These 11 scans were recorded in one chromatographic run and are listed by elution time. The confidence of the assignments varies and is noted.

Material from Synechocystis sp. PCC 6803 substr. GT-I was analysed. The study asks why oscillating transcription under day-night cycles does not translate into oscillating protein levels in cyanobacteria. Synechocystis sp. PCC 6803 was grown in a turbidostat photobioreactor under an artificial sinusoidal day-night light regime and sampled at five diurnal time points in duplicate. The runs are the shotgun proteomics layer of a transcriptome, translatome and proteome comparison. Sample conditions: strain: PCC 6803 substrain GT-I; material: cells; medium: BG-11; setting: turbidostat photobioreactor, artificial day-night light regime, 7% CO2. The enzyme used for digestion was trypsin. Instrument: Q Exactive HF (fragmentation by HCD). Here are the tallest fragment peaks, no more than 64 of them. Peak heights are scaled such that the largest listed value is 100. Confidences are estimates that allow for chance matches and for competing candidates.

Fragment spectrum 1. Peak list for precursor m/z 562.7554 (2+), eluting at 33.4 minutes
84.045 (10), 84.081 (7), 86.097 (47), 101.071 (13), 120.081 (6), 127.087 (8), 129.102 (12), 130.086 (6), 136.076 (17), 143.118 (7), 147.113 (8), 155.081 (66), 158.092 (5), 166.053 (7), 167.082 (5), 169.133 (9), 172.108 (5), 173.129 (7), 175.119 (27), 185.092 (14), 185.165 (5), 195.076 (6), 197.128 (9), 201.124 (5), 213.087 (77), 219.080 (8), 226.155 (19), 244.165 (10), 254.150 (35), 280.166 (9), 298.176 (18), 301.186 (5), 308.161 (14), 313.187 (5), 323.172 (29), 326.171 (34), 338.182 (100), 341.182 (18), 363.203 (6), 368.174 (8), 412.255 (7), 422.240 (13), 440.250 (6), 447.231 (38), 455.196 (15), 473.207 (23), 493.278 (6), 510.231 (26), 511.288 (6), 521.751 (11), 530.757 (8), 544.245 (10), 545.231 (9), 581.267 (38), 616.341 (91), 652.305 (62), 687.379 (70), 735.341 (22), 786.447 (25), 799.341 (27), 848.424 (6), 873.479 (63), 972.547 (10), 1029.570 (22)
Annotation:
ion	m/z
y1	175.119
y2	338.182
y4	510.231
y5	581.267
y6	652.305
y7	799.341
b2	213.087
b3	326.171
b4	473.207
b5	544.245
y1-NH3	158.092
y7-CH4SO	735.341
y8-CH4SO	848.424
b2-H2O	195.076
b3-H2O	308.161
b4-H2O	455.196
a2	185.092
a3	298.176
parent-CH4SO^2	530.757
internal M(ox)A	219.080
imm E-H2O	84.045
imm L/I	86.097
imm Y	136.076
Assignment: (+26)-EGLM(ox)AAGDYR
Probability: 0.70
Observed mass: 1123.496 Da

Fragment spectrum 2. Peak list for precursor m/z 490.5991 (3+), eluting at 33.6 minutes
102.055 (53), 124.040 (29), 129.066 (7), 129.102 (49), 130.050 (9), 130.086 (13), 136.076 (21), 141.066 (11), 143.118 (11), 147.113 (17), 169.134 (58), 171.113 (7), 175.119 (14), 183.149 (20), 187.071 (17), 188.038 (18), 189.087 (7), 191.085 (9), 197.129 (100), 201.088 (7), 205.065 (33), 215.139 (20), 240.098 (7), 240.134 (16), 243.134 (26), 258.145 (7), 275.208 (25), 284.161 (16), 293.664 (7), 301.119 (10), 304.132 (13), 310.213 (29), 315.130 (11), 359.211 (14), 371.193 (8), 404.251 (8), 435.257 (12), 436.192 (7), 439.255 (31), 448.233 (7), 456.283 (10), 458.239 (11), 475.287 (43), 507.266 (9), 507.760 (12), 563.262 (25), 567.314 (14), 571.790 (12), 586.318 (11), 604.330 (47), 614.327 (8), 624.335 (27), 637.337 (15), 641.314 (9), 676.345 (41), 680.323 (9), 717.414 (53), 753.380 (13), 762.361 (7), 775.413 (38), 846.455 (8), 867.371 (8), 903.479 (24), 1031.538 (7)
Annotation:
ion	m/z
y1	147.113
y2	275.208
y3	404.251
y4	475.287
y5	604.330
y6	717.414
y6^2	359.211
y7	846.455
y8	903.479
y9	1031.538
y11^2	637.337
b2	197.129
b3	310.213
b4	439.255
b5	567.314
b6	624.335
b7	753.380
y1-H2O	129.102
y1-NH3	130.086
y5-H2O	586.318
y5-H2O^2	293.664
y9-H2O^2	507.266
y9-NH3^2	507.760
y10-H2O^2	571.790
a2	169.134
internal GE	187.071
internal EA	201.088
internal IE-CO	215.139
internal EK-H2O	240.134
internal IE	243.134
internal EK	258.145
internal EQG	315.130
internal IEQ	371.193
imm E	102.055
Assignment: (+26)-VAIEQGELEAEKK
Probability: 0.90
Modified residues: an acetaldehyde adduct on the N-terminus | Protein match: Flotillin family inner membrane protein sll1021 (sll1021, P72929) | Observed mass: 1468.775 Da

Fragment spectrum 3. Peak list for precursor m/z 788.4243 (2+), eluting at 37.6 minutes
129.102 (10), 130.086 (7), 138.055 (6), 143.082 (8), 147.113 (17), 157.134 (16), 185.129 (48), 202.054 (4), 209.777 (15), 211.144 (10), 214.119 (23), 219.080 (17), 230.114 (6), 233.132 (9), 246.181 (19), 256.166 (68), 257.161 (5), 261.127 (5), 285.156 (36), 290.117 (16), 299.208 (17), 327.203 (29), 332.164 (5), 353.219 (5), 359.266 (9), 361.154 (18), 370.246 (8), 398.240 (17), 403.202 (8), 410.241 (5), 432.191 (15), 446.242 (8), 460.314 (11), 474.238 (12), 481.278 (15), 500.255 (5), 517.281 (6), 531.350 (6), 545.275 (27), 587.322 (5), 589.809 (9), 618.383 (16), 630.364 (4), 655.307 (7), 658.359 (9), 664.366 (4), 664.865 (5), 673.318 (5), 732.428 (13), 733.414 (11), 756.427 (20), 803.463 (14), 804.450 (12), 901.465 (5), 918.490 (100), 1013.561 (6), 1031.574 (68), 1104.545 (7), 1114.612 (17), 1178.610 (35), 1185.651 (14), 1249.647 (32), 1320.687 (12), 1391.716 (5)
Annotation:
ion	m/z
y1	147.113
y2	246.181
y3	359.266
y4	460.314
y5	531.350
y6	618.383
y7	732.428
y8	803.463
y9	918.490
y10	1031.574
y11	1178.610
y11^2	589.809
y12	1249.647
y13	1320.687
y14	1391.716
b2	185.129
b3	256.166
b4	327.203
b5	398.240
b6	545.275
b7	658.359
y1-H2O	129.102
y1-NH3	130.086
y9-NH3	901.465
y10-H2O	1013.561
y11-CH4SO	1114.612
y12-CH4SO	1185.651
b6-CH4SO	481.278
a2	157.134
a4	299.208
a5	370.246
a6	517.281
a7	630.364
parent-CH4SO^2	756.427
internal AA	143.082
internal AAA	214.119
internal AM(ox)	219.080
internal M(ox)I-CO	233.132
internal M(ox)I	261.127
internal AAAA	285.156
internal AAM(ox)	290.117
internal AM(ox)I	332.164
internal AAAM(ox)	361.154
internal AAM(ox)I	403.202
Assignment: IAAAAM(ox)IN(deam)ANSATIVK
Probability: 0.65
Alternative assignments: IAAAAM(ox)INAN(deam)SATIVK (0.30)
Too few site-determining ions to place the modification firmly.
Protein match: Allophycocyanin subunit beta-18 (apcF, P74551) | Observed mass: 1574.834 Da

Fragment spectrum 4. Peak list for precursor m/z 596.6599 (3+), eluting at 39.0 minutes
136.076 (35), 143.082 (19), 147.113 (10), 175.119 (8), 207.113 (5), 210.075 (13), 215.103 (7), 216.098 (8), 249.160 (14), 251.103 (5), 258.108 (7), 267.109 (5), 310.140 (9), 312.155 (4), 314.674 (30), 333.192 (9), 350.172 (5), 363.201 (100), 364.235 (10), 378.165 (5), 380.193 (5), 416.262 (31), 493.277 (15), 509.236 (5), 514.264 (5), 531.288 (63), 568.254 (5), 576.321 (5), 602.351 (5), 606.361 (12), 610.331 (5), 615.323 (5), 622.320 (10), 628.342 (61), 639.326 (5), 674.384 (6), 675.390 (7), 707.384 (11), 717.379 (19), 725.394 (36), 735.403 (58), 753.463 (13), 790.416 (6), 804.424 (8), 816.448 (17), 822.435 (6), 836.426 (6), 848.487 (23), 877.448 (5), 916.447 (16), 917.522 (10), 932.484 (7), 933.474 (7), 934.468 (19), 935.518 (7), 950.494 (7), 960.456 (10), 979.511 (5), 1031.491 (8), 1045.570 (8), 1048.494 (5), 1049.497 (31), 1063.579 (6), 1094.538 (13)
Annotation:
ion	m/z
y1	175.119
y4	416.262
y5	531.288
y6	628.342
y6^2	314.674
y7	725.394
y7^2	363.201
b3	364.235
b4	493.277
b5	606.361
b6	735.403
b7	848.487
b8	935.518
b9	1063.579
y5-NH3	514.264
y8-NH3	836.426
b9-H2O	1045.570
internal SQ	216.098
internal HE	267.109
internal PPN(deam)	310.140
internal LHE	380.193
internal HELE	509.236
Assignment: ILHELEISQPPN(deam)GIAR
Probability: 0.98
Modified residues: deamidation on N12 | Protein match: Carbamoyl phosphate synthase large chain (carB, Q55756) | Observed mass: 1786.958 Da

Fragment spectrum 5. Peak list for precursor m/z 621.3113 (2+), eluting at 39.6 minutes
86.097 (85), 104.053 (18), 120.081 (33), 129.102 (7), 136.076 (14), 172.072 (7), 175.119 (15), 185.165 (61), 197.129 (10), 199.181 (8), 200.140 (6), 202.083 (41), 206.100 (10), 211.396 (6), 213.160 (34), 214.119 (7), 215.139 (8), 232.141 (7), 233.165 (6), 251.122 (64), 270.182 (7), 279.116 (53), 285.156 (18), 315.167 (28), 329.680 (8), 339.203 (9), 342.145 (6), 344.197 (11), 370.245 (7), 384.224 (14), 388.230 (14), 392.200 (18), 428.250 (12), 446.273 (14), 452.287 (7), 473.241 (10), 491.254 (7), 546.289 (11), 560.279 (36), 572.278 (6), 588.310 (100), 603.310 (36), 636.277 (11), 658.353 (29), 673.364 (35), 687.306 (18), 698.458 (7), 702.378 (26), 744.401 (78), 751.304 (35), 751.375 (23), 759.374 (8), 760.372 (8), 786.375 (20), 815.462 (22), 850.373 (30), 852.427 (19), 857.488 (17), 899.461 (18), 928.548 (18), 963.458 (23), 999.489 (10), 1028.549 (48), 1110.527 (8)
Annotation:
ion	m/z
y1	175.119
y2	232.141
y6	588.310
b2	215.139
b4	491.254
b6	751.375
y10-H2O	1110.527
b2-H2O	197.129
b3-H2O	344.197
b4-H2O	473.241
imm L/I	86.097
imm F	120.081
imm Y	136.076
Assignment: LTFT(fo)YPASTGR
Probability: 0.60
Alternative assignments: (fo)-LTFTYPASTGR (0.15); LT(fo)FTYPASTGR (0.10)
Too few site-determining ions to place the modification firmly.
Protein match: Rehydrin (slr1198, P73348) | Observed mass: 1240.608 Da

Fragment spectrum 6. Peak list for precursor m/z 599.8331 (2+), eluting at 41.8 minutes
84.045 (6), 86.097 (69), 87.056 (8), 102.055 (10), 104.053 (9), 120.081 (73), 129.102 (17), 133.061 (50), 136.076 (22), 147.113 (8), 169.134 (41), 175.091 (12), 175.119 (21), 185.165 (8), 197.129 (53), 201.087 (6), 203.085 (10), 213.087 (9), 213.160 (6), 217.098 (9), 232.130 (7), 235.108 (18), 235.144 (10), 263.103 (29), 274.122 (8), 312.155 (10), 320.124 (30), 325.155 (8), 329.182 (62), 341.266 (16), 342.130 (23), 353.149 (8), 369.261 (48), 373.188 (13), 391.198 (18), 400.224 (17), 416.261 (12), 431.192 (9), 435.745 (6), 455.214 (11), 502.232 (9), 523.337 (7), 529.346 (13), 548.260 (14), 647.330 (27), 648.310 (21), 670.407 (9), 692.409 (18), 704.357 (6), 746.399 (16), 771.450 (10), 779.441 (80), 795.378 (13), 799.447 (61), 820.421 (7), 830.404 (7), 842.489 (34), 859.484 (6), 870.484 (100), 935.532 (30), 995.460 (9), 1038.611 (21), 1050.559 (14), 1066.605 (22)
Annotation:
ion	m/z
y1	133.061
y2	232.130
y3	329.182
y4	400.224
y8	830.404
b3	369.261
b5	523.337
b6	670.407
b7	799.447
b8	870.484
b8^2	435.745
b10	1066.605
y3-NH3	312.155
a3	341.266
a7	771.450
a8	842.489
a10	1038.611
internal VP-CO	169.134
internal LV-CO	185.165
internal VP	197.129
internal EA	201.087
internal LV	213.160
internal PGFE	431.192
internal PGFEA	502.232
imm E-H2O	84.045
imm L/I	86.097
imm N	87.056
imm E	102.055
imm F	120.081
Assignment: RLVPGFEAPVN
Probability: 0.99
Modified residues: none | Protein match: Glutamine synthetase (glnA, P77961) | Observed mass: 1197.652 Da

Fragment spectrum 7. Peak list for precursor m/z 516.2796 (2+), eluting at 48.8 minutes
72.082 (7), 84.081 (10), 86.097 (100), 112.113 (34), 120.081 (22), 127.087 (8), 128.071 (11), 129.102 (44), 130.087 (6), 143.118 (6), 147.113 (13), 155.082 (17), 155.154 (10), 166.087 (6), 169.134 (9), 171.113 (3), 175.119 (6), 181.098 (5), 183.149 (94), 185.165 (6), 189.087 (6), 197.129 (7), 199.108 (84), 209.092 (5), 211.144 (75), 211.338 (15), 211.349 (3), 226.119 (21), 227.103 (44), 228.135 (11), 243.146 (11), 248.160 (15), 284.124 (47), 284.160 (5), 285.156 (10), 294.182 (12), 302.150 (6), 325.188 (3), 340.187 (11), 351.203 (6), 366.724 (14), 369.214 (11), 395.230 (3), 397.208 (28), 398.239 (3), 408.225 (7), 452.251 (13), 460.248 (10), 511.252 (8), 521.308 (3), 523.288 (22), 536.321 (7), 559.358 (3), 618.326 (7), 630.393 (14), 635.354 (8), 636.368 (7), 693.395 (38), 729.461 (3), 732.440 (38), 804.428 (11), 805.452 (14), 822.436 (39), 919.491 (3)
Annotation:
ion	m/z
y1	166.087
y2	294.182
y3	408.225
y4	521.308
y5	635.354
y7	805.452
b2	227.103
b3	284.124
b4	397.208
b5	511.252
y5-NH3	618.326
b2-H2O	209.092
a1	128.071
a2	199.108
a4	369.214
internal GIN	285.156
internal GINL	398.239
imm K-NH3	84.081
imm L/I	86.097
imm F	120.081
Assignment: (+26)-EAGINLNKF
Probability: 0.90
Modified residues: an acetaldehyde adduct on the N-terminus | Protein match: Large ribosomal subunit protein bL28 (rpmB, P72851) | Observed mass: 1030.545 Da

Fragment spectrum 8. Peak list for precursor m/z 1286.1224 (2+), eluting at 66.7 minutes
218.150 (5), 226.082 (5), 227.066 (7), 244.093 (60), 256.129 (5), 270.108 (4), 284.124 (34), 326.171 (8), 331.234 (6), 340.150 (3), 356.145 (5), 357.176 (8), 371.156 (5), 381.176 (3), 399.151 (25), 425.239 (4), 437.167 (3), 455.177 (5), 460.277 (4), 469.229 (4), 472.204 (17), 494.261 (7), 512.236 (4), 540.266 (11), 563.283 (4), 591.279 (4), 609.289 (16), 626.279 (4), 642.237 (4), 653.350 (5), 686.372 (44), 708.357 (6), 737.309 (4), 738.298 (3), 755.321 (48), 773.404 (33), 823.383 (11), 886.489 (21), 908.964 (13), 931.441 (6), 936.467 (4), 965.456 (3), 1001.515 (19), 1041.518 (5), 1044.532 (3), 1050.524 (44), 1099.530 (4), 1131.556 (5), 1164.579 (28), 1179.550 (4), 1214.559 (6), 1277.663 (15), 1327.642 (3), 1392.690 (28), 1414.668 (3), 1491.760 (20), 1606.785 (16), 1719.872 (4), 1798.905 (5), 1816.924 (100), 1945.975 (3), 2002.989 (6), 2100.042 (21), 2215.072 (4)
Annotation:
ion	m/z
y2	218.150
y3	331.234
y4	460.277
y6	686.372
y7	773.404
y8	886.489
y9	1001.515
y10	1164.579
y11	1277.663
y12	1392.690
y13	1491.760
y14	1606.785
y15	1719.872
y16	1816.924
y16^2	908.964
y17	1945.975
y18	2002.989
y19	2100.042
y19^2	1050.524
y20	2215.072
b2	244.093
b3	357.176
b4	472.204
b6	626.279
b7	755.321
b9	965.456
b11	1179.550
y16-H2O	1798.905
y19-H2O^2	1041.518
y20-NH3^2	1099.530
b2-H2O	226.082
b2-NH3	227.066
b3-NH3	340.150
b4-NH3	455.177
b7-H2O	737.309
b7-NH3	738.298
internal DPG	270.108
internal PGE	284.124
internal IDP	326.171
internal PEE	356.145
internal PGEP	381.176
internal DPGE	399.151
internal PLDV	425.239
internal PEEL	469.229
internal PGEPL	494.261
internal PLDVD	540.266
internal PGEPLD	609.289
internal PLDVDI	653.350
Assignment: N(deam)QIDPGEPLDVDIYDLSPEELAK
Probability: 0.75
Alternative assignments: NQ(deam)IDPGEPLDVDIYDLSPEELAK (0.25)
Too few site-determining ions to place the modification firmly.
Protein match: Glutamine synthetase (glnA, P77961) | Observed mass: 2570.230 Da

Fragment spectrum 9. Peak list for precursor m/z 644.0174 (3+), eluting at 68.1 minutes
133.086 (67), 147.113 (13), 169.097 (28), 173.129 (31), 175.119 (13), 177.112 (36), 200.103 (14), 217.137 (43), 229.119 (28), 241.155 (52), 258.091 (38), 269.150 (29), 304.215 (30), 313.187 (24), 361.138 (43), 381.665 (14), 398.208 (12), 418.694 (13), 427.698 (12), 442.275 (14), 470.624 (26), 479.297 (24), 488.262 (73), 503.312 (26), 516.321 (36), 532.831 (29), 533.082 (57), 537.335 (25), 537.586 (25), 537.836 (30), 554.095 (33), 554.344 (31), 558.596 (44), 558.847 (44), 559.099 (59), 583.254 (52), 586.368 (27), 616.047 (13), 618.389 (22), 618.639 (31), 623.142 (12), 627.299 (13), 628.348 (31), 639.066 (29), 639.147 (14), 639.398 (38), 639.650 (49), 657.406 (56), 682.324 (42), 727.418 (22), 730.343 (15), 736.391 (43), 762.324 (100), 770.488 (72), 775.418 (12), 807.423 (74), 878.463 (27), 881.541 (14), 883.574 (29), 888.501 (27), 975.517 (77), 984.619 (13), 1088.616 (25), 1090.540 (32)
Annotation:
ion	m/z
y1	147.113
y3^2	173.129
y6	736.391
y7	807.423
y8	878.463
y9	975.517
y9^2	488.262
y10	1090.540
b6	628.348
b7	727.418
a2	217.137
internal LAQ	313.187
Assignment: MLAQLAVLDPAAFS(fo)EVVK
Probability: 0.85
Modified residues: formylation on S14 | Protein match: Large ribosomal subunit protein bL20 (rplT, P48957) | Observed mass: 1929.030 Da

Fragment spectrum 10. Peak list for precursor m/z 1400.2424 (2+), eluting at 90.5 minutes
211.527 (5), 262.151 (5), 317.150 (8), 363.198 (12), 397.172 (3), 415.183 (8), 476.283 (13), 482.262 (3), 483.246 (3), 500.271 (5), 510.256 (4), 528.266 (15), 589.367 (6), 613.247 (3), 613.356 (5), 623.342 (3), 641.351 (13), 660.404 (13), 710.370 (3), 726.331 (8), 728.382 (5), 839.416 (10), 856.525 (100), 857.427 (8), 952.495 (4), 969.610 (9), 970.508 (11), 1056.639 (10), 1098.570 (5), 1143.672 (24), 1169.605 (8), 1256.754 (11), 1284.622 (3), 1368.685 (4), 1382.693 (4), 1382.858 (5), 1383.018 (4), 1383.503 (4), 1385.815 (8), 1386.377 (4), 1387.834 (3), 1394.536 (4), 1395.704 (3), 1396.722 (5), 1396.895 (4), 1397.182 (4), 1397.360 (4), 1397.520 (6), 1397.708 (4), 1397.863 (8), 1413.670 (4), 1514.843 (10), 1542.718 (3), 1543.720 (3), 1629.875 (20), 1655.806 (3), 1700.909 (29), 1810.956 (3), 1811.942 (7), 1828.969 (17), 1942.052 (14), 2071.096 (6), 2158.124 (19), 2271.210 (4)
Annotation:
ion	m/z
y2	262.151
y3	363.198
y4	476.283
y5	589.367
y6	660.404
y8	856.525
y9	969.610
y10	1056.639
y11	1143.672
y12	1256.754
y14	1514.843
y15	1629.875
y16	1700.909
y17	1828.969
y18	1942.052
y19	2071.096
y20	2158.124
y21	2271.210
b4	415.183
b5	528.266
b6	641.351
b7	728.382
b8	857.427
b9	970.508
b10	1098.570
b11	1169.605
b12	1284.622
b13	1413.670
b14	1542.718
b15	1655.806
y17-H2O	1810.956
y17-NH3	1811.942
b4-H2O	397.172
b5-H2O	510.256
b6-H2O	623.342
b7-H2O	710.370
b8-H2O	839.416
b9-H2O	952.495
a5	500.271
a6	613.356
b14+i	1543.720
Assignment: N(deam)GLELLSELQADEELSSIPVALLTSR at M+1
Probability: 0.90
Modified residues: deamidation on N1 | Protein match: histidine kinase (slr0322, Q55527) | Observed mass: 2798.470 Da (M+1 peak)

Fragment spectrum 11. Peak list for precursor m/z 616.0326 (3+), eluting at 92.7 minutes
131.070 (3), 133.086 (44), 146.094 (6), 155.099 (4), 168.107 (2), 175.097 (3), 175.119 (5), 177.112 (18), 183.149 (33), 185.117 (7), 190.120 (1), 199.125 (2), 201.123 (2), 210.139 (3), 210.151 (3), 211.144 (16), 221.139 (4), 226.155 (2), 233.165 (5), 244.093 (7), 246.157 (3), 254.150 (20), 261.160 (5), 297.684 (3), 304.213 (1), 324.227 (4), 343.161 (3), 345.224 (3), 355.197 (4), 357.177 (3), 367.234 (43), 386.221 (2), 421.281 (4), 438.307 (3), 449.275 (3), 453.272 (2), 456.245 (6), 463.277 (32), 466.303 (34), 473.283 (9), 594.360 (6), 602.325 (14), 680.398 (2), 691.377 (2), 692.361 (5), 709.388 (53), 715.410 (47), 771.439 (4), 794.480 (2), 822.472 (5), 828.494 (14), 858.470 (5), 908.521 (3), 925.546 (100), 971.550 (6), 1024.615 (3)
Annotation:
ion	m/z
y1	175.119
y2	246.157
y3	345.224
y4	473.283
y5	602.325
y6	715.410
y7	828.494
y8	925.546
y8^2	463.277
y9	1024.615
b2	254.150
b3	367.234
b4	466.303
b5	594.360
b6	709.388
b7	822.472
y8-NH3	908.521
b4-NH3	449.275
b6-H2O	691.377
b6-NH3	692.361
a2	226.155
a4	438.307
a7	794.480
internal PI-CO	183.149
internal PI	211.144
internal QD	244.093
internal PIL	324.227
internal VQD	343.161
internal QDL	357.177
internal PILE	453.272
internal LVQD	456.245
internal PILEQV	680.398
Assignment: (+26)-INLVQDLVPILEQVAR
Probability: 0.90
Modified residues: an acetaldehyde adduct on the N-terminus | Protein match: Chaperonin GroEL 1 (groEL1, Q05972) | Observed mass: 1845.076 Da